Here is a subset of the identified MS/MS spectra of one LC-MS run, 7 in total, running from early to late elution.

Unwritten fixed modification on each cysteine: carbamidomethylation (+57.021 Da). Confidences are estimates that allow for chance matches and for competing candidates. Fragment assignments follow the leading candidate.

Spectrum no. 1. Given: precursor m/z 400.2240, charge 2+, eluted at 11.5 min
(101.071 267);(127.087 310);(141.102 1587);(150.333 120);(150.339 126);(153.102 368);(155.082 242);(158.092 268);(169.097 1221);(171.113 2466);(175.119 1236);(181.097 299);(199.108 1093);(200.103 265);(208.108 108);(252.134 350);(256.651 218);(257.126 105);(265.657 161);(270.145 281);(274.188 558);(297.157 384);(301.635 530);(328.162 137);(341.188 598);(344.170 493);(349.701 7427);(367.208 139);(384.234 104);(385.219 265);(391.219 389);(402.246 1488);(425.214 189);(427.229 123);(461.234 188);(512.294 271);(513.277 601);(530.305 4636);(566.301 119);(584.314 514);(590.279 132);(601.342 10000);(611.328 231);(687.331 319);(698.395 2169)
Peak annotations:
101.071,imm(Q)
141.102,int. PA-CO
158.092,y1-NH3
169.097,int. PA
171.113,a2
175.119,y1
181.097,b2-H2O
199.108,b2
200.103,int. AQ
252.134,b3-H2O
257.126,int. QQ
265.657,y4²⁺
270.145,b3
274.188,y2
297.157,int. PAQ
328.162,int. AQQ
341.188,y6-NH3²⁺
349.701,y6²⁺
384.234,y3-H2O
385.219,y3-NH3
391.219,precursor-H2O²⁺
402.246,y3
425.214,int. PAQQ
427.229,int. AQQV
512.294,y4-H2O
513.277,y4-NH3
530.305,y4
584.314,y5-NH3
601.342,y5
698.395,y6
Match: TPAQQVR
Est. probability: 0.99

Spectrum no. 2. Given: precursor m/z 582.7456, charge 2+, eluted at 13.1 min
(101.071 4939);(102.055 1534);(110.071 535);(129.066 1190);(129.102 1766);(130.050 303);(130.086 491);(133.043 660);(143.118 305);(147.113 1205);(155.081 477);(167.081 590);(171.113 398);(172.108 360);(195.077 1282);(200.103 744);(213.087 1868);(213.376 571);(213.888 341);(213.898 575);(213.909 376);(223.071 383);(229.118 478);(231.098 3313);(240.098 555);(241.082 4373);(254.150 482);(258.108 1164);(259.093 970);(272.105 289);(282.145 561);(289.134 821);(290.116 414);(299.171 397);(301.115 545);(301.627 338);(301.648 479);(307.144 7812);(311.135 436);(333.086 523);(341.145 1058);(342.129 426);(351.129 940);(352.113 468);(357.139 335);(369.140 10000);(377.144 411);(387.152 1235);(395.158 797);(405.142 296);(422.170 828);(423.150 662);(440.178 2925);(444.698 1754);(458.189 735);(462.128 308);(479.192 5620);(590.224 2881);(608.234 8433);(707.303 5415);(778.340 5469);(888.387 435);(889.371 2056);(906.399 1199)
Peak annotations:
101.071,imm(Q)
102.055,a1
129.102,y1-H2O
130.086,y1-NH3
133.043,imm(C(cam))
143.118,int. AV-CO
147.113,y1
171.113,int. AV
172.108,int. QA-CO
200.103,int. QA
229.118,int. VE
231.098,a2
240.098,int. EQ-H2O
241.082,b2-H2O
258.108,int. EQ
259.093,b2
289.134,y2-H2O
290.116,y2-NH3
299.171,int. QAV
307.144,y2
333.086,int. GDC
369.140,b3-H2O
387.152,b3
405.142,y3-NH3
422.170,y3
440.178,b4-H2O
444.698,y8-H2O²⁺
458.189,b4
462.128,int. EGDC
479.192,y4
590.224,y5-H2O
608.234,y5
707.303,y6
778.340,y7
888.387,y8-H2O
889.371,y8-NH3
906.399,y8
Match: EEQAVEGDCK
Est. probability: 0.99

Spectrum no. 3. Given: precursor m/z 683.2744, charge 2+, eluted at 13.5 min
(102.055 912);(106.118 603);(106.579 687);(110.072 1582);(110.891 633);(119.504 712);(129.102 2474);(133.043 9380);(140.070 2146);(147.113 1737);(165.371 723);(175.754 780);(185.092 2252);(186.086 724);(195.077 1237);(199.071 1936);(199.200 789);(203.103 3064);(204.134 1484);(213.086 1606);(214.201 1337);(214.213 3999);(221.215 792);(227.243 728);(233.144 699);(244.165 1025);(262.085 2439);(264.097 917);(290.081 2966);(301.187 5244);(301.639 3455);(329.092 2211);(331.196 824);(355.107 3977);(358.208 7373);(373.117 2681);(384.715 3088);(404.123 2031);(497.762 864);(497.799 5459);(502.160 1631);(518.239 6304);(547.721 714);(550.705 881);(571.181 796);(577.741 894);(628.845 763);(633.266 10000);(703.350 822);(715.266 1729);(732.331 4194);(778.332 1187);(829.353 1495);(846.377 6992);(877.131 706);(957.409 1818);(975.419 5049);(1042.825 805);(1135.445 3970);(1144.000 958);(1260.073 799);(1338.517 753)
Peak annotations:
102.055,a1
129.102,y1-H2O
133.043,imm(C(cam))
147.113,y1
203.103,a2
204.134,y2
213.086,b2-H2O
262.085,int. TC
290.081,int. CE
301.187,y3
358.208,y4
373.117,b3-H2O
404.123,int. CEN
502.160,b4-H2O
518.239,y5
633.266,y6
715.266,b6-H2O
732.331,y7
829.353,y8-NH3
846.377,y8
957.409,y9-H2O
975.419,y9
1135.445,y10
Match: ETCENVDCGPGK
Est. probability: 0.99

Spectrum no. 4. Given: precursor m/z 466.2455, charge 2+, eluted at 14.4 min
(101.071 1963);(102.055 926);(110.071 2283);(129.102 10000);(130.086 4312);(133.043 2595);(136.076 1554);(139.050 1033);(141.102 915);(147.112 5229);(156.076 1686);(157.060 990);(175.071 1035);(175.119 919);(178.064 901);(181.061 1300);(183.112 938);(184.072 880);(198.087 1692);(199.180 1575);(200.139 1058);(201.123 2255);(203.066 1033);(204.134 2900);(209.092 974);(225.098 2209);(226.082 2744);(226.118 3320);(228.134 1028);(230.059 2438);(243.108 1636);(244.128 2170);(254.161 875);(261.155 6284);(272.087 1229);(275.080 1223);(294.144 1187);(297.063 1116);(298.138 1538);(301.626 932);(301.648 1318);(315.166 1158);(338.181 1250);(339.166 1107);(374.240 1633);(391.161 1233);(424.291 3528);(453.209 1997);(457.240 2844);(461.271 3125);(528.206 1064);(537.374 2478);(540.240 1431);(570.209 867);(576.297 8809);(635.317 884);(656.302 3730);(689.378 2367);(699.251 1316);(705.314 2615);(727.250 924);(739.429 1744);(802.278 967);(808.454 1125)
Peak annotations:
101.071,a1
129.102,y1-H2O
130.086,y1-NH3
147.112,y1
225.098,b2-H2O
226.082,b2-NH3
243.108,b2
244.128,y2-NH3
261.155,y2
315.166,int. SIN
338.181,b3-H2O
339.166,b3-NH3
374.240,y3
453.209,b4-H2O
457.240,precursor-H2O²⁺
461.271,y4
540.240,b5-H2O
576.297,y5
689.378,y6
Match: QNLDSINK
Est. probability: 0.99

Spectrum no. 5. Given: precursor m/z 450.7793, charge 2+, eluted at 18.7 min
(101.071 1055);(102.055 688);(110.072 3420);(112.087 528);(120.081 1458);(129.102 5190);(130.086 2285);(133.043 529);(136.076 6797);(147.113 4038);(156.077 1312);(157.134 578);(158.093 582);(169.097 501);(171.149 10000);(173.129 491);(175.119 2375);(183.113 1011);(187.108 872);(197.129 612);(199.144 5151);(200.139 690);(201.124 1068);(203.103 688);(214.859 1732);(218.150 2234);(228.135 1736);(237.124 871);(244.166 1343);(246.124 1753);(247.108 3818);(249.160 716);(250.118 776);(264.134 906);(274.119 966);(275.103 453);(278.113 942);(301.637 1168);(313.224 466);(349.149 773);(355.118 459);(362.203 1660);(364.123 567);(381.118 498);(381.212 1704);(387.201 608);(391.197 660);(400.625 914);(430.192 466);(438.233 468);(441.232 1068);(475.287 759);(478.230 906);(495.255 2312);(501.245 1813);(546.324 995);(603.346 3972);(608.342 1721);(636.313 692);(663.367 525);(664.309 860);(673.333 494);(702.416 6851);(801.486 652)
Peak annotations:
129.102,y1-H2O
130.086,y1-NH3
147.113,y1
171.149,a2
199.144,b2
228.135,int. VGA
362.203,y3
475.287,y4
546.324,y5
603.346,y6
702.416,y7
801.486,y8
Match: VVVGALNTK
Est. probability: 0.99

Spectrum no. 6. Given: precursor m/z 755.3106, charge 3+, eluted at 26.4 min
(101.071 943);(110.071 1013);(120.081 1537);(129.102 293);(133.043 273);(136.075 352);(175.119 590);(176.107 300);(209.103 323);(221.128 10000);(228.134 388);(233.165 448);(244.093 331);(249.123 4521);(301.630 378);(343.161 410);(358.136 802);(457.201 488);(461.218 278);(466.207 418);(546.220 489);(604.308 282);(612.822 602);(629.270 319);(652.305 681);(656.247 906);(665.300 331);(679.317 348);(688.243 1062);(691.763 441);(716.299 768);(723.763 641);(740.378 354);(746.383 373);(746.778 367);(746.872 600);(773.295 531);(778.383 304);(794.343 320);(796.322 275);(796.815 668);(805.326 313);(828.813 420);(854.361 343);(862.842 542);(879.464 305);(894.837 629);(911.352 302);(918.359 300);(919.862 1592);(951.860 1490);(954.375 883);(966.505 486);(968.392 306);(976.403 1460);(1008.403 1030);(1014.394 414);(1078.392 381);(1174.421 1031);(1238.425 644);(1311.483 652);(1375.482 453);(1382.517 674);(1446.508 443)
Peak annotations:
101.071,imm(Q)
110.071,imm(H)
120.081,imm(F)
133.043,imm(C(cam))
136.075,imm(Y)
175.119,y1
209.103,int. AH
221.128,a2
228.134,int. IN
244.093,int. DQ
249.123,b2
343.161,int. IND
358.136,int. NDQ
457.201,int. NDQV
466.207,y4
629.270,y5
652.305,y6-CH4SO
656.247,y11-CH4SO²⁺
688.243,y11²⁺
691.763,y12-CH4SO²⁺
716.299,y6
723.763,y12²⁺
773.295,y13²⁺
828.813,y14-NH3²⁺
854.361,y8-CH4SO
862.842,y15-CH4SO²⁺
894.837,y15²⁺
918.359,y8
919.862,y16-CH4SO²⁺
951.860,y16²⁺
976.403,y17-CH4SO²⁺
1008.403,y17²⁺
1014.394,y9-CH4SO
1078.392,y9
1174.421,y10-CH4SO
1238.425,y10
1311.483,y11-CH4SO
1375.482,y11
1382.517,y12-CH4SO
1446.508,y12
Match: TFINDQVAHCCSDSYSGM[Oxidation]R
Est. probability: 0.99

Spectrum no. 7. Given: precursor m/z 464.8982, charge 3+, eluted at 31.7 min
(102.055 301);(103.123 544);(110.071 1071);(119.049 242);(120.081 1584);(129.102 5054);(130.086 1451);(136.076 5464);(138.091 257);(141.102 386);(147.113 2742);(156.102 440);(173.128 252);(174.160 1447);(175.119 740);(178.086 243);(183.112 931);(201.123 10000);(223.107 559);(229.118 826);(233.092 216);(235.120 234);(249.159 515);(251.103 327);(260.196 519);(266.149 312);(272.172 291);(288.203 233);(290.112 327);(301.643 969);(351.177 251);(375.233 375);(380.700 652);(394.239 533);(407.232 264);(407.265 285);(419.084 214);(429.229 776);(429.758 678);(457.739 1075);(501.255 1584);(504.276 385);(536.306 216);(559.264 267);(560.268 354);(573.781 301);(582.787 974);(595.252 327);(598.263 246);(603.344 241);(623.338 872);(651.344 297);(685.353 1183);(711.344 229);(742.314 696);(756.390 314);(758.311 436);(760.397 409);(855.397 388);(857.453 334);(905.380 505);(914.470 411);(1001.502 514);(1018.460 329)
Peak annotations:
102.055,imm(E)
110.071,imm(H)
120.081,imm(F)
129.102,y1-H2O
130.086,y1-NH3
136.076,imm(Y)
147.113,y1
201.123,a2
223.107,int. YS-CO
229.118,b2
233.092,int. YS-H2O
235.120,int. PH
251.103,int. YS
260.196,y2
380.700,y6²⁺
407.265,y3
429.229,y7²⁺
457.739,y8²⁺
501.255,y9²⁺
536.306,y4
573.781,y10-H2O²⁺
582.787,y10²⁺
598.263,int. PHSEF
623.338,y5
711.344,int. PHSEFL
760.397,y6
857.453,y7
914.470,y8
1001.502,y9
Match: DLYSGPHSEFLK
Est. probability: 0.99

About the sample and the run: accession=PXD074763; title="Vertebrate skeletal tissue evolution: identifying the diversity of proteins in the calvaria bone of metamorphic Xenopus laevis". Organism(s): Xenopus laevis. Sample conditions: material: calvaria bone (frontoparietal); time: stage NF60 (metamorphic tadpole). Proteins were subjected to digestion with trypsin. Instrument and fragmentation method: Q Exactive HF-X, HCD.